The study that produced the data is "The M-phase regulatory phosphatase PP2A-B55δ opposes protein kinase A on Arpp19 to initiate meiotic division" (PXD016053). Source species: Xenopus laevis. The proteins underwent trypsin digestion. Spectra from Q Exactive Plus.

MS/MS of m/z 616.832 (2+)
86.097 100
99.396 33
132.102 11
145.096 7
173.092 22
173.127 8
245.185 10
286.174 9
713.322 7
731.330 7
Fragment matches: y1 +L (132.102), y2 +L (245.185), b2 +TA (173.092), b3 +L (286.174), b8 (731.330), b8-H2O (713.322), a2 (145.096), imm L/I (86.097)
Match: TALMDAAGVASLL [90%]
Mods: none; Elemental formula: C53H93N13O18S; Calculated monoisotopic mass: 1231.6482 Da; Intensity explained: 81%; Bonds covered: 5 of 12; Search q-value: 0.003; Neutral mass: 1231.649 Da; Specificity: one end was not made by the enzyme; Order taken from the database: T1-A2, M4-G8, V9-S11